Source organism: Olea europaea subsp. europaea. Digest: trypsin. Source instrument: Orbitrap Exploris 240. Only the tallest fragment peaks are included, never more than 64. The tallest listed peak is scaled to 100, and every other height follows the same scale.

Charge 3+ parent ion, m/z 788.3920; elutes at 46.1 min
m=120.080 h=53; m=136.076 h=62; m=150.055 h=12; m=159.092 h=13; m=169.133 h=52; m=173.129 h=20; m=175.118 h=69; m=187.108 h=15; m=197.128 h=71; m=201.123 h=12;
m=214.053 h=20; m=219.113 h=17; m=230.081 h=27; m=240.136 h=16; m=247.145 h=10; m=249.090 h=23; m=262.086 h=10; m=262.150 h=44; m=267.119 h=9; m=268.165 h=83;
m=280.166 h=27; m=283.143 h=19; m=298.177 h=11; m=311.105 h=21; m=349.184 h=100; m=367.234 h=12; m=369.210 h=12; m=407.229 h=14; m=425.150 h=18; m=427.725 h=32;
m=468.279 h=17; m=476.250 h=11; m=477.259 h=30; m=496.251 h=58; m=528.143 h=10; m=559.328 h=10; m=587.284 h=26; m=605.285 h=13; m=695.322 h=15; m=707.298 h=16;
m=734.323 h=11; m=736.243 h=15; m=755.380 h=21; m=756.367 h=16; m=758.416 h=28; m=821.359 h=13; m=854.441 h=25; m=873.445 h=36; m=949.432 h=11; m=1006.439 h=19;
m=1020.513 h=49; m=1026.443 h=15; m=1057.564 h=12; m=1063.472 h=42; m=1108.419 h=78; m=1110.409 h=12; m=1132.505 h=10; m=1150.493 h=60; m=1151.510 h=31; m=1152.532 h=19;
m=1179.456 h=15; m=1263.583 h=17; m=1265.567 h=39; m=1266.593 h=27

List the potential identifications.
TM[Oxidation]PAAVPAVVFLSGGQSEEEATR, 0.99

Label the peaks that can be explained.
  268.165 internal AVP
  175.118 y1
  1150.493 y11
  120.080 immonium F
  1063.472 y10
  587.284 b6
  854.441 b9
  249.090 b2
  755.380 b8
  1006.439 y9
  1263.583 y12
  240.136 internal PAA
  605.285 y5
  821.359 y7
  367.234 internal VPAV
  734.323 y6
  949.432 y8
  476.250 y4

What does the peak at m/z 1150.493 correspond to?
m/z 1150.493: y11, the last 11 residues (SGGQSEEEATR), charge 1+.